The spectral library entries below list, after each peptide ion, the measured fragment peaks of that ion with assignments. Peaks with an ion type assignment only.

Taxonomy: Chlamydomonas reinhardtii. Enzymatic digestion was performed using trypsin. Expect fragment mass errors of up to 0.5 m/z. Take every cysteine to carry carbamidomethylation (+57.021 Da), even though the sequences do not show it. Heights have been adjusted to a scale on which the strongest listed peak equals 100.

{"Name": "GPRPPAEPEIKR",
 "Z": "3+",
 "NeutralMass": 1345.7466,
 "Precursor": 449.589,
 "mass_to_charge": [321.83, 705.42, 353.31, 642.41, 706.41, 576.35, 643.40, 416.25, 377.38, 545.46, 577.32, 417.29, 175.12, 311.13, 546.43],
 "h": [100, 35, 27, 26, 14, 12, 10, 9, 8, 6, 4, 3, 3, 2, 2],
 "label": ["y(5)^2", "b(7)", "b(7)^2", "y(5)", "b(7)+i", "b(6)", "y(5)+i", "y(3)", "y(6)-H2O^2", "y(4)", "b(6)+i", "y(3)+i", "y(1)", "b(3)", "y(4)+i"]}
Confidence: near certain, 99%

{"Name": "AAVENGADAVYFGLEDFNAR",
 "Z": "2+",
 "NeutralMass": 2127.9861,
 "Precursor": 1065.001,
 "mass_to_charge": [1231.70, 1232.69, 921.60, 898.52, 1330.81, 751.43, 1516.82, 1401.78, 622.30, 782.41, 881.45, 1208.70, 507.35, 922.56, 1029.54, 864.49, 1331.80, 799.41, 899.57, 1265.72, 1378.66, 781.49, 1402.71, 1266.69, 1043.58, 1517.80, 1644.89, 1379.71, 711.32, 1507.82],
 "h": [100, 49, 48, 24, 23, 21, 15, 14, 14, 13, 13, 13, 12, 12, 10, 10, 10, 8, 8, 8, 8, 7, 7, 7, 7, 7, 7, 6, 5, 5],
 "label": ["y(10)", "y(10)+i", "y(8)", "b(10)", "y(11)", "y(6)", "y(13)", "y(12)", "y(5)", "b(9)-NH3", "b(10)-NH3", "b(12)", "y(4)", "y(8)+i", "y(19)^2", "y(7)", "y(11)+i", "b(9)", "b(10)+i", "b(13)", "b(14)", "b(9)-H2O", "y(12)+i", "b(13)+i", "b(11)-H2O", "y(13)+i", "y(15)", "b(14)+i", "b(8)-NH3", "b(15)"]}
Confidence: near certain, 99%

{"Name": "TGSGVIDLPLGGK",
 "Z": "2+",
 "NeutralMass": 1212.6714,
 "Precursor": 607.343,
 "mass_to_charge": [812.52, 598.52, 699.46, 813.55, 402.18, 471.27, 515.31, 384.17, 584.33, 700.46, 497.28, 528.52, 374.17, 743.47, 968.64, 630.31, 725.42, 472.28, 403.16, 911.60, 585.32, 953.59, 261.17, 516.31, 969.71, 303.08, 744.58, 385.18, 726.37, 285.17, 1055.72, 498.35, 631.50, 612.35, 375.21, 912.65, 246.11, 1056.72, 954.63],
 "h": [100, 77, 42, 36, 31, 26, 20, 20, 18, 15, 13, 13, 13, 10, 9, 9, 7, 7, 5, 5, 5, 5, 4, 4, 4, 4, 3, 3, 3, 3, 3, 2, 2, 2, 2, 2, 2, 2, 2],
 "label": ["y(8)", "p-H2O^2", "y(7)", "y(8)+i", "b(5)", "y(5)", "b(6)", "b(5)-H2O", "y(6)", "y(7)+i", "b(6)-H2O", "y(11)^2", "y(4)", "b(8)", "y(10)", "b(7)", "b(8)-H2O", "y(5)+i", "b(5)+i", "y(9)", "y(6)+i", "b(10)", "y(3)", "b(6)+i", "y(10)+i", "b(4)", "b(8)+i", "b(5)-H2O+i", "b(8)-H2O+i", "b(4)-H2O", "y(11)", "b(6)-H2O+i", "b(7)+i", "b(7)-H2O", "y(4)+i", "y(9)+i", "b(3)", "y(11)+i", "b(10)+i"]}
Confidence: near certain, 99%

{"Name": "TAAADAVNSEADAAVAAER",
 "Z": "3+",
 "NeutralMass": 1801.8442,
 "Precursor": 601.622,
 "mass_to_charge": [679.46, 714.88, 446.16, 545.24, 629.66, 375.15, 616.27, 582.37, 816.03, 558.76, 501.28, 802.37, 304.20, 456.79, 750.23, 930.37, 483.23, 801.50, 617.19, 1258.54, 873.46, 376.17, 430.14, 803.42],
 "h": [100, 81, 58, 46, 37, 37, 32, 25, 20, 18, 17, 14, 14, 14, 13, 12, 11, 11, 11, 9, 9, 8, 7, 6],
 "label": ["b(15)^2", "b(16)^2", "y(4)", "y(5) or y(11)^2", "b(14)^2", "y(3)", "y(6)", "b(7)-H2O", "y(17)^2", "b(12)^2", "b(11)^2 or b(6)", "y(8)", "y(2)", "b(10)-H2O^2", "b(17)^2", "b(10)", "b(6)-H2O", "b(9)", "y(6)+i", "b(14)", "y(9)", "y(3)+i", "b(5)", "y(8)+i"]}
Confidence: near certain, 99%